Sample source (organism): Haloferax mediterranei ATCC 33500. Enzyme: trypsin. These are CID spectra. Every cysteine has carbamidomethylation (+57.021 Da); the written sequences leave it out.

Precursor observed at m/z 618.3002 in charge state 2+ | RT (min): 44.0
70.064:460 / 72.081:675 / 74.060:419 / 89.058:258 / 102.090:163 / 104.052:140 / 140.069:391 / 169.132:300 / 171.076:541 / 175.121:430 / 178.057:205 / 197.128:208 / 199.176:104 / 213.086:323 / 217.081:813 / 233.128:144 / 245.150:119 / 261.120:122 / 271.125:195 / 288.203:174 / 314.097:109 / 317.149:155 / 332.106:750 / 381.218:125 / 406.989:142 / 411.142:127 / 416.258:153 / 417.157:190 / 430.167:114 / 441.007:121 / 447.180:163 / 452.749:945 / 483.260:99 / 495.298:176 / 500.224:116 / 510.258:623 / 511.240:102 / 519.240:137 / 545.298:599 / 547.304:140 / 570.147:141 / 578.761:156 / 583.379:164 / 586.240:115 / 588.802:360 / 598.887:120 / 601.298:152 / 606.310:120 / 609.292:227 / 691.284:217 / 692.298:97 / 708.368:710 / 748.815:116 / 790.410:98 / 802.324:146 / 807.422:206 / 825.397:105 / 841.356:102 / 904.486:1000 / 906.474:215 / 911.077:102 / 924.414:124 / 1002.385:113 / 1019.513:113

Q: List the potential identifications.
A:
- TDDPVYEQLR (prob. 0.99)

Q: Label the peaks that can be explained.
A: [(175.121, "y1"), (288.203, "y2"), (416.258, "y3"), (545.298, "y4"), (708.368, "y5"), (807.422, "y6"), (904.486, "y7"), (452.749, "y7²⁺"), (1019.513, "y8"), (510.258, "y8²⁺"), (217.081, "b2"), (332.106, "b3"), (691.284, "b6"), (790.410, "y6-NH3"), (314.097, "b3-H2O"), (802.324, "b7-H2O"), (74.060, "a1"), (609.292, "parent-H2O²⁺"), (169.132, "int. PV-CO"), (197.128, "int. PV"), (213.086, "int. DP"), (70.064, "immonium P"), (72.081, "immonium V")]

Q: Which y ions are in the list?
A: y1, y2, y3, y4, y5, y6, y7 and y8.

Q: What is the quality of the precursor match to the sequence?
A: The m/z should be 618.2988 in theory, so the error is +2.3 ppm.